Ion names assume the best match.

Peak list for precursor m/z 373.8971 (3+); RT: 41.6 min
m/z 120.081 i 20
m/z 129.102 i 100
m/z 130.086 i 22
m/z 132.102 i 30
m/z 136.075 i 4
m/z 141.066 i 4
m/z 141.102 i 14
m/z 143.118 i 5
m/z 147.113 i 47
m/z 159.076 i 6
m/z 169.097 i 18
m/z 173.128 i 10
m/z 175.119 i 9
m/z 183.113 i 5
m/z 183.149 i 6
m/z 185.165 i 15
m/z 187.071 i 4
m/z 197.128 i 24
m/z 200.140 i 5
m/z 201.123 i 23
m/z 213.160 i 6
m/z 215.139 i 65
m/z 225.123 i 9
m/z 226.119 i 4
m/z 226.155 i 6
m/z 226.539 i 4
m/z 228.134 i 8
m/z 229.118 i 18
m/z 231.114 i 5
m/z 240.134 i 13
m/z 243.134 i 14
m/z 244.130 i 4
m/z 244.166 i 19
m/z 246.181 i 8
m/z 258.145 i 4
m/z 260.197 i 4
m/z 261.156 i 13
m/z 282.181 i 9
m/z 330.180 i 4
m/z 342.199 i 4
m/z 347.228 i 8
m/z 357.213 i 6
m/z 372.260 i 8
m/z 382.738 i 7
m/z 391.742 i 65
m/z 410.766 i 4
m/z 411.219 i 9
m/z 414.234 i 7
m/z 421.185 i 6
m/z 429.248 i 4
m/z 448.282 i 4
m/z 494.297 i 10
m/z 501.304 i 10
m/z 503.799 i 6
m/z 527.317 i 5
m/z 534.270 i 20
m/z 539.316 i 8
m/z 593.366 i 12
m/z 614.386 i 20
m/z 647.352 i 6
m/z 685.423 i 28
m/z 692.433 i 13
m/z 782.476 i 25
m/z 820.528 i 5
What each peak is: y1 +K (147.113) | y2 +V (246.181) | y3 +T (347.228) | y4 +F (494.297) | y5 +V (593.366) | y6 +V (692.433) | y7 +K (820.528) | y7++ (410.766) | y9++ +GE (503.799) | b5 (527.317) | y1-H2O (129.102) | y1-NH3 (130.086) | b4-NH3 (411.219) | a2 (143.118) | immonium F (120.081)
Best hit: LGEKVVFTVK (confidence 50%); or IGEKVVFTVK (confidence 50%)
Mass alone cannot separate the I and L versions.
Neutral mass: 1118.669 Da

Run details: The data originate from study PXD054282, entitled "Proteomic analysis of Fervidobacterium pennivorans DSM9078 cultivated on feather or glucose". The origin of the sample is Fervidobacterium pennivorans DSM 9078. The sample: strain: DSM 9078; genome: CP003260. The proteins underwent trypsin digestion. MS instrument: Orbitrap Exploris 480.